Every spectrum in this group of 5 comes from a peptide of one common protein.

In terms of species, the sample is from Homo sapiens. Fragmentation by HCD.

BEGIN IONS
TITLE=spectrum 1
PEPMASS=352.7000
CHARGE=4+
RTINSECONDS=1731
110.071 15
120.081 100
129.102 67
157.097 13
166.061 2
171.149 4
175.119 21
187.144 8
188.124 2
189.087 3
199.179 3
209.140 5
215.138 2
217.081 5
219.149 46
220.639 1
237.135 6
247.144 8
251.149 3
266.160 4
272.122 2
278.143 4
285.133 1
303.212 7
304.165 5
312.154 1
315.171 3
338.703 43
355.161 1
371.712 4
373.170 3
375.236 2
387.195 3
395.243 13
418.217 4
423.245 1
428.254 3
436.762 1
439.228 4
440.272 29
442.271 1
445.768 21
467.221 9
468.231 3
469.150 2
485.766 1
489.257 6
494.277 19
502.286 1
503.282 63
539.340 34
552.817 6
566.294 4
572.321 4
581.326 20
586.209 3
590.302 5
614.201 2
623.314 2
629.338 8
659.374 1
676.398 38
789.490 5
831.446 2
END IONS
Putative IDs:
1. FVGVDTIHVHKR (very strong, 99%)
Fragment assignments: 110.07 is Imm-H | 120.08 is Imm-F | 129.10 is int. VG-CO | 157.10 is int. VG | 175.12 is y1 | 187.14 is int. TI-CO | 189.09 is int. DT-CO | 209.14 is int. HV-CO | 215.14 is int. TI | 217.08 is int. DT | 219.15 is a2 | 220.64 is y3(2+) | 237.14 is int. HV | 247.14 is b2 | 251.15 is int. IH | 266.16 is int. HK | 272.12 is int. GVD | 303.21 is y2 | 304.17 is b3 | 338.70 is y5(2+) | 373.17 is int. GVDT | 395.24 is y6(2+) | 423.25 is y3-NH3 | 436.76 is y7-H2O(2+) | 440.27 is y3 | 445.77 is y7(2+) | 467.22 is int. DTIH | 494.28 is y8-H2O(2+) | 502.29 is int. HVHK | 503.28 is y8(2+) | 539.34 is y4 | 552.82 is y9(2+) | 572.32 is y10-H2O(2+) | 581.33 is y10(2+) | 659.37 is y5-NH3 | 676.40 is y5 | 789.49 is y6

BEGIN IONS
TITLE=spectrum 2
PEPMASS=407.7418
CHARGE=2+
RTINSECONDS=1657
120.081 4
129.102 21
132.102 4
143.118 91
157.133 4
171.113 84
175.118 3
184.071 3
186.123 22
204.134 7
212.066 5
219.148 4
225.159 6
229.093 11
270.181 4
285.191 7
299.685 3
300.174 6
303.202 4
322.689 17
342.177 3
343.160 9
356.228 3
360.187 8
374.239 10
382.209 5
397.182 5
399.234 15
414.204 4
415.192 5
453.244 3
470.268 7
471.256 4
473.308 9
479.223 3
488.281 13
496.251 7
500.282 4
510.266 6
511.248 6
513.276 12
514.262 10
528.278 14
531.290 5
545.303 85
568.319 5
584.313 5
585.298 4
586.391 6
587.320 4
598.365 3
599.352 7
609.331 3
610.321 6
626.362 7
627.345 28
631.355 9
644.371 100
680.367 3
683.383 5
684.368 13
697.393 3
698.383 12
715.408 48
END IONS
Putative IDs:
1. VAVGKNNL (very strong, 99%)
Fragment assignments: 132.10 is y1 | 143.12 is a2 | 171.11 is b2 | 186.12 is int. GK | 219.15 is b5-H2O(2+) | 229.09 is int. NN | 270.18 is b3 | 285.19 is int. VGK | 322.69 is y6(2+) | 342.18 is y3-H2O | 343.16 is y3-NH3 | 356.23 is int. AVGK | 360.19 is y3 | 399.23 is int. VGKN | 470.27 is y4-H2O | 471.26 is y4-NH3 | 488.28 is y4 | 528.28 is y5-NH3 | 545.30 is y5 | 627.35 is y6-NH3 | 644.37 is y6 | 683.38 is b7 | 698.38 is y7-NH3 | 715.41 is y7

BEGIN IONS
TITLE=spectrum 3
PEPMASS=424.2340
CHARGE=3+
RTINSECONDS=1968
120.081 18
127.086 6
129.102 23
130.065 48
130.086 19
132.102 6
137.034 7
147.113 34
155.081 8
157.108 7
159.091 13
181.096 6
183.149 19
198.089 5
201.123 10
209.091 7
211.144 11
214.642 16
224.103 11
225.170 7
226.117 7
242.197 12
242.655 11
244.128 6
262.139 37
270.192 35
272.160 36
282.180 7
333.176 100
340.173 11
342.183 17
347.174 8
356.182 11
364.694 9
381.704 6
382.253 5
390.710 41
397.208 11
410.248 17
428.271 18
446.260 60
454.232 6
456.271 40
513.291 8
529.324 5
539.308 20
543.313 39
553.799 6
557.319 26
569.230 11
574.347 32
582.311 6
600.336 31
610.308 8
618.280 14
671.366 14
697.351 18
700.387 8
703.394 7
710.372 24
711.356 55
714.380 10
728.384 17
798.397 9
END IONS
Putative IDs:
1. RLWTNGPIADK (very strong, 99%)
Fragment assignments: 127.09 is b2-NH3(2+) | 129.10 is y1-H2O | 130.09 is y1-NH3 | 147.11 is y1 | 155.08 is int. GP | 159.09 is Imm-W | 183.15 is int. PI-CO | 211.14 is int. PI | 242.20 is a2 | 244.13 is y2-H2O | 262.14 is y2 | 270.19 is b2 | 272.16 is y5(2+) | 282.18 is int. PIA | 333.18 is y3 | 356.18 is b6-NH3(2+) | 364.69 is b6(2+) | 397.21 is int. PIAD | 446.26 is y4 | 456.27 is b3 | 529.32 is a4 | 539.31 is b4-H2O | 543.31 is y5 | 557.32 is b4 | 600.34 is y6 | 671.37 is b5 | 697.35 is y7-NH3 | 700.39 is a6 | 710.37 is b6-H2O | 711.36 is b6-NH3 | 714.38 is y7 | 728.38 is b6 | 798.40 is y8-NH3

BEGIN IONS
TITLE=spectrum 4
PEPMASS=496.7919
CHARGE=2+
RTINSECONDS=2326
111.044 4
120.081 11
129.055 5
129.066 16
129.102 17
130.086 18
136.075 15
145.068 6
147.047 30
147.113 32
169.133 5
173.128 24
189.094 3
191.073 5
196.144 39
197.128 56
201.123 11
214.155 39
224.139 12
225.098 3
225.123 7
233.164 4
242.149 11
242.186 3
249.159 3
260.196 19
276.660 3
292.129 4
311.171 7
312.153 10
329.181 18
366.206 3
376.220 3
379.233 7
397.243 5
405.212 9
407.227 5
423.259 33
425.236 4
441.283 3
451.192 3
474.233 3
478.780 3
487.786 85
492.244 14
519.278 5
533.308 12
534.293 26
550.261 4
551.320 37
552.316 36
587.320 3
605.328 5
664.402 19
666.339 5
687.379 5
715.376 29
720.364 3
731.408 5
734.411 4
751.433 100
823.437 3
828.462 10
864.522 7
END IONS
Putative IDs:
1. QISLQYLK (very strong, 99%)
Fragment assignments: 129.10 is y1-H2O | 130.09 is y1-NH3 | 136.08 is Imm-Y | 147.11 is y1 | 173.13 is int. IS-CO | 201.12 is int. IS | 214.16 is a2 | 224.14 is b2-H2O | 225.12 is b2-NH3 | 242.15 is b2 | 242.19 is y2-H2O | 260.20 is y2 | 292.13 is int. QY | 311.17 is b3-H2O | 312.15 is b3-NH3 | 329.18 is b3 | 376.22 is y6(2+) | 405.21 is int. LQY | 423.26 is y3 | 425.24 is b4-NH3 | 487.79 is parent-H2O(2+) | 492.24 is int. SLQY | 533.31 is y4-H2O | 534.29 is y4-NH3 | 551.32 is y4 | 552.32 is b5-H2O | 664.40 is y5 | 715.38 is b6-H2O | 734.41 is y6-NH3 | 751.43 is y6 | 828.46 is b7-H2O | 864.52 is y7

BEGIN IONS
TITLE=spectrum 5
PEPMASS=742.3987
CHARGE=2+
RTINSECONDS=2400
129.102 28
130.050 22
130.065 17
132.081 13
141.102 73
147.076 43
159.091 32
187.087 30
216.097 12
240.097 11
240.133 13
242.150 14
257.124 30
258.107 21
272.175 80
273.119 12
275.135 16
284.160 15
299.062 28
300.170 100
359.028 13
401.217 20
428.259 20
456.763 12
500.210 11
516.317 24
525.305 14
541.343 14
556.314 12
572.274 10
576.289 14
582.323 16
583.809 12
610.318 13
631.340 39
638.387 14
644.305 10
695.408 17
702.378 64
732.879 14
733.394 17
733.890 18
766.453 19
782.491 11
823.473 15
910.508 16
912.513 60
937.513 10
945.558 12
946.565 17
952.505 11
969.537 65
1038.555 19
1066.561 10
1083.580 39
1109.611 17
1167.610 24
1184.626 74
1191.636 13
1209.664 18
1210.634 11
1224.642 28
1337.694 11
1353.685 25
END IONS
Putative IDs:
1. LWTNGPIADKLQQ (very strong, 99%)
Fragment assignments: 130.05 is y1-NH3 | 147.08 is y1 | 159.09 is Imm-W | 216.10 is int. TN | 242.15 is int. LQ | 257.12 is y2-H2O | 258.11 is y2-NH3 | 272.18 is a2 | 273.12 is int. TNG | 275.14 is y2 | 300.17 is b2 | 401.22 is b3 | 456.76 is y8(2+) | 516.32 is y4 | 525.31 is int. PIADK | 583.81 is y11-H2O(2+) | 631.34 is y5 | 638.39 is int. PIADKL | 702.38 is y6 | 733.39 is parent-H2O(2+) | 733.89 is parent-NH3(2+) | 912.51 is y8 | 952.51 is y9-NH3 | 969.54 is y9 | 1066.56 is y10-NH3 | 1083.58 is y10 | 1167.61 is y11-NH3 | 1184.63 is y11 | 1209.66 is b11 | 1353.69 is y12-NH3

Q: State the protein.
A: Chymotrypsin-C (CTRC, Q99895).

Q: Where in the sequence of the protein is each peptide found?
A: QISLQYLK (44-51), VAVGKNNL (84-91), FVGVDTIHVHKR (101-112), RLWTNGPIADK (162-172), LWTNGPIADKLQQ (163-175).

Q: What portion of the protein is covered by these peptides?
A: 42 of the 268 residues, or 16%.